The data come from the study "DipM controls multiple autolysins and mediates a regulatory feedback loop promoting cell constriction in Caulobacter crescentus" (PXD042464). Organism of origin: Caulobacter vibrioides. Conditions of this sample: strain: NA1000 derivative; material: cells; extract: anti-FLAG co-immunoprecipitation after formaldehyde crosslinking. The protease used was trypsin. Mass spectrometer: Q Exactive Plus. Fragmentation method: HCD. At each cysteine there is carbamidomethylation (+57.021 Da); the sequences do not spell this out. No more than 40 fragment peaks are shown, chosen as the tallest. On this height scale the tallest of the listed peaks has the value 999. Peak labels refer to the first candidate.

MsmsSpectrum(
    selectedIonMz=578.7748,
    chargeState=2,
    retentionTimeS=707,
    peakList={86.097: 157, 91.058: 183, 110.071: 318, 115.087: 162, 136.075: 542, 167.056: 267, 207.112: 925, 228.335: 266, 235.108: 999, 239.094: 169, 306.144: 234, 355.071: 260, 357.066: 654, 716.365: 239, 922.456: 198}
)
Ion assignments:
ion	m/z
y(9)	922.46
b(2) +AY	235.11
b(3) +A	306.14
y(7)-CH4SO	716.37
a(2)	207.11
immonium Y	136.08
Candidate peptides:
1. AYAAM[+15.9949]TTNAAR, probability 60%
Precursor neutral mass: 1155.535 Da